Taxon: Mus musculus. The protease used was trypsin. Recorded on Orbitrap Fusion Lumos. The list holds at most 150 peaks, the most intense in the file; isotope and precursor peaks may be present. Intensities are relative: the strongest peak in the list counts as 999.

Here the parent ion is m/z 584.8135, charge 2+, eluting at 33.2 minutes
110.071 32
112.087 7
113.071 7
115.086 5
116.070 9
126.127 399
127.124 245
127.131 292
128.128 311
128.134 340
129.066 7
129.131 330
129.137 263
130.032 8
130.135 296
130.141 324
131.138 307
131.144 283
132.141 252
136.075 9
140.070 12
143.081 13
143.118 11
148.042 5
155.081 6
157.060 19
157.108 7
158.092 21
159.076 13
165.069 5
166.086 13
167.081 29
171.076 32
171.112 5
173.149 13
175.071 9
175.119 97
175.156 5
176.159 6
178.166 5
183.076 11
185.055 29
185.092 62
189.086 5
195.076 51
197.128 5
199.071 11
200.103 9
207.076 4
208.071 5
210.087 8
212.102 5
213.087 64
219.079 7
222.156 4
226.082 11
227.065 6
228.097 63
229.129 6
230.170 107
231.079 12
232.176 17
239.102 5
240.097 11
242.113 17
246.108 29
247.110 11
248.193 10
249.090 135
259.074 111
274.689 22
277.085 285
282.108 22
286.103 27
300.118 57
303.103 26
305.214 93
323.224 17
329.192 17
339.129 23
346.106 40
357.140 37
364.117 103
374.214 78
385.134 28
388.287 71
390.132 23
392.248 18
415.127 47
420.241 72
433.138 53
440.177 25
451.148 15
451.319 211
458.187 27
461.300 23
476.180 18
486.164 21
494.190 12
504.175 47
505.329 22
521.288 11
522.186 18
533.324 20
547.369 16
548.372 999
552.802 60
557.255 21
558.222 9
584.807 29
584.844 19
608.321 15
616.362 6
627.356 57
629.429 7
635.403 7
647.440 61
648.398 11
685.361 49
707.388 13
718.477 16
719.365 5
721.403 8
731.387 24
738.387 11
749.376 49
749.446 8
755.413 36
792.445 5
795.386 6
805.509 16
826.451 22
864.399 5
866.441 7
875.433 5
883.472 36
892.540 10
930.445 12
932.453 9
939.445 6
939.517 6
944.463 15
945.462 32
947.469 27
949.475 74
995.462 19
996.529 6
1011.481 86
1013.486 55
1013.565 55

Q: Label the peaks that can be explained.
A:
mz,ion
451.32,y1 +K[+304.2071]
548.37,y2 +P
647.44,y3 +V
718.48,y4 +A
805.51,y5 +S
892.54,y6 +S
277.09,b2 +M[+15.9949]E
364.12,b3 +S
451.15,b4 +S
522.19,b5 +A
629.43,y3-H2O
213.09,b2-CH4SO
259.07,b2-H2O
300.12,b3-CH4SO
346.11,b3-H2O
433.14,b4-H2O
458.19,b5-CH4SO
504.18,b5-H2O
557.26,b6-CH4SO
249.09,a2
494.19,a5
143.12,internal AV-CO
157.06,internal SS-H2O
159.08,internal SA
171.11,internal AV
175.07,internal SS
197.13,internal VP
228.10,internal SSA-H2O
246.11,internal SSA
305.21,intact tag
126.13,tag reporter
127.12,tag reporter
127.13,tag reporter
128.13,tag reporter
128.13,tag reporter
129.13,tag reporter
129.14,tag reporter
130.14,tag reporter
130.14,tag reporter
131.14,tag reporter
131.14,tag reporter
132.14,tag reporter
247.11,internal SSA iso1

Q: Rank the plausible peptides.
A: M[+15.9949]ESSAVPK[+304.2071]
Assignment confidence: 99%

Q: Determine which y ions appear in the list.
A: y1, y2, y3, y4, y5 and y6.

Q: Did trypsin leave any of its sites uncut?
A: Zero.

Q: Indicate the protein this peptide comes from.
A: Splicing factor 3B subunit 2 (Sf3b2, Q3UJB0), residues 396 to 403.

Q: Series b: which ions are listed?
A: b2, b3, b4 and b5.